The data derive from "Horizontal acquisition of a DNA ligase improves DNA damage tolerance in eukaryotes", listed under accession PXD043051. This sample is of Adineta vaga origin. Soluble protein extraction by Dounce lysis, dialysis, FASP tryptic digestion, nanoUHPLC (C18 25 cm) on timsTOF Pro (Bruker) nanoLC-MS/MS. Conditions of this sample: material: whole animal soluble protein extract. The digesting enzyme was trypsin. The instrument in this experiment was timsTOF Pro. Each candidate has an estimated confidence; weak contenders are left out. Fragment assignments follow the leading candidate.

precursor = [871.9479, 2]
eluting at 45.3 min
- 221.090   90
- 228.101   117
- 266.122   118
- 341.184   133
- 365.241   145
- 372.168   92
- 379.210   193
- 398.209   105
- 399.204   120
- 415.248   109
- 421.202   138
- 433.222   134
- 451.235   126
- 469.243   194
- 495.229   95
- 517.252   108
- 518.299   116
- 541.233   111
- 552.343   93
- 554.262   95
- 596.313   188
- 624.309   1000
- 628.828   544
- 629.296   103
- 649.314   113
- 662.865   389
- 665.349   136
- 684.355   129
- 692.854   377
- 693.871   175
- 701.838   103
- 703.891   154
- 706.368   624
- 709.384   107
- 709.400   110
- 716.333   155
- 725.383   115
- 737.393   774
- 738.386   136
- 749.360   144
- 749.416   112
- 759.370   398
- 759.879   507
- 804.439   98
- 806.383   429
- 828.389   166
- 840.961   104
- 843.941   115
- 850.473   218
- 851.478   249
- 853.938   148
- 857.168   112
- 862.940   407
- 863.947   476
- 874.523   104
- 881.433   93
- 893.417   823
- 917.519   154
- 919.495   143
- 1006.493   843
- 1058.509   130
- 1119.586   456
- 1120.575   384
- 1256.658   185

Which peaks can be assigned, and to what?
518.299 is y4+; 749.360 is y6+; 806.383 is y7+; 893.417 is y8+; 1006.493 is y9+; 1119.586 is y10+; 1256.658 is y11+; 628.828 is y11++; 692.854 is y13++; 624.309 is b7+; 737.393 is b8+; 850.473 is b9+; 228.101 is b3-H2O+; 341.184 is b4-H2O+; 398.209 is b5-H2O+; 469.243 is b6-H2O+; 919.495 is b10-H2O+; 596.313 is a7+; 709.400 is a8+; 862.940 is precursor-H2O++; 379.210 is int IGAH

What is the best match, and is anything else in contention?
GSTIGAHILSGAC(cam)IETR
Reliability: 99%